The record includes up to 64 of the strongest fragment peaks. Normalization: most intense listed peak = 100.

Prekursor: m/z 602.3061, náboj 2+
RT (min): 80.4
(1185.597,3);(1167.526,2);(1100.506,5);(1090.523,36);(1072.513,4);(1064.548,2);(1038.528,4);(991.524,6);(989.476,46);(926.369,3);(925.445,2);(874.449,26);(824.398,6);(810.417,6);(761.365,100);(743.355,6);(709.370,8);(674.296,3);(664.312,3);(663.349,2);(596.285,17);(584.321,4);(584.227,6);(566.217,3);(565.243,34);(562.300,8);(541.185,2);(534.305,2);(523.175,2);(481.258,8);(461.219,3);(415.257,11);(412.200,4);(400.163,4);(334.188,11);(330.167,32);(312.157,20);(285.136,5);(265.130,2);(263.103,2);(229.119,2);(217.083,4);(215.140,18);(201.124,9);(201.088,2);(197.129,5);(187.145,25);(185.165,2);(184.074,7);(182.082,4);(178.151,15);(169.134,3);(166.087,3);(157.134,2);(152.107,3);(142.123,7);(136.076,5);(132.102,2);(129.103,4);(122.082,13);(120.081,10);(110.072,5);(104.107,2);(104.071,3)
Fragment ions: y1 166.087; y4 565.243; y5 664.312; y6 761.365; y7 874.449; y8 989.476; y9 1090.523; b2 215.140; b3 330.167; b9 1038.528; y2-H2O 263.103; y6-H2O 743.355; y9-H2O 1072.513; b2-H2O 197.129; b3-H2O 312.157; a2 187.145; internal-DI-CO 201.124; internal-TD 217.083; internal-DI 229.119; internal-HF 285.136; internal-PVH 334.188; internal-HFD 400.163; internal-PVHF 481.258; internal-PVHFD 596.285; immonium H 110.072; immonium F 120.081
Top candidate: LTDIPVHFDF
Conf.: 99%
Mods: none
Matched intensity: 72%
Backbone bonds with an ion: 7 of 9
Protein: Ectonucleoside triphosphate diphosphohydrolase 4 (ENTPD4, Q9Y227)
Observed mass: 1202.598 Da

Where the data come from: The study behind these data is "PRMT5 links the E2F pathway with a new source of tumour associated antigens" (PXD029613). The sample was prepared from Homo sapiens. Immunopeptidomics of HLA class I peptides from HCT116 colon cancer cells treated with the PRMT5 inhibitor T1-44 or DMSO vehicle. The aim is to find retained-intron-derived peptides presented on MHC class I after PRMT5 inhibition. The sample: strain: HCT116; material: colon cancer cells. Which protease was used? None; the peptides were measured undigested. The mass spectrometer used for acquisition was Orbitrap Fusion Lumos.